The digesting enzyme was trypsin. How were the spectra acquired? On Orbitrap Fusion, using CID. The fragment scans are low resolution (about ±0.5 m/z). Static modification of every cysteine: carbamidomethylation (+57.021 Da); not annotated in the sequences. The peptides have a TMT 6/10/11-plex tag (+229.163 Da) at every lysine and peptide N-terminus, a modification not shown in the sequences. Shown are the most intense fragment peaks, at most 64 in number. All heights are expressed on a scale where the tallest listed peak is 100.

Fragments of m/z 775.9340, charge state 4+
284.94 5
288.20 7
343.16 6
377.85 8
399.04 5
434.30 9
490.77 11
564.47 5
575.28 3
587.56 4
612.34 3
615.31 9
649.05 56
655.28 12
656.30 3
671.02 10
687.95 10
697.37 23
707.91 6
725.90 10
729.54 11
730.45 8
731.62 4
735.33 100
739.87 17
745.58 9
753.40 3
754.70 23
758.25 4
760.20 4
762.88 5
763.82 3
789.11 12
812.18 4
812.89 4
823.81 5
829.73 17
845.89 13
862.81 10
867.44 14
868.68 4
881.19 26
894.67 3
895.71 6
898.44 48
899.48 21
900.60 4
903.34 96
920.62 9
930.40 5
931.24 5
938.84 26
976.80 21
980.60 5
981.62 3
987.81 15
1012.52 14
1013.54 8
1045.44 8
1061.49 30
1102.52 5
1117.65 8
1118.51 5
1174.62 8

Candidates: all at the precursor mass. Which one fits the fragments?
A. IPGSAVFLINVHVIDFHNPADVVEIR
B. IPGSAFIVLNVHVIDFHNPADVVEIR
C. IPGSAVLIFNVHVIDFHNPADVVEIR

C; IPGSAVLIFNVHVIDFHNPADVVEIR.

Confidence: secure
Marked peaks: {"y2": 288.20, "y5": 615.31, "y8": 898.44, "y9": 1012.52, "y10++": 575.28, "y11++": 649.05, "y13++": 762.88, "y15++": 881.19, "y16++": 930.40, "y17++": 987.81, "y18++": 1061.49, "y19++": 1117.65, "y19+++": 745.58, "b1": 343.16, "b5": 655.28, "b7": 867.44, "b7++": 434.30, "b8": 980.60, "b8++": 490.77, "b11++": 671.02, "b13++": 789.11, "b14++": 845.89, "b15++": 903.34, "b16++": 976.80, "b18+++": 735.33, "b21+++": 829.73, "b24+++": 938.84, "b17+++ or y12-H2O++": 697.37, "b22+++ or y23-H2O+++": 862.81, "b5 13C": 656.30, "y8 13C": 899.48, "b8 13C": 981.62, "y9 13C": 1013.54}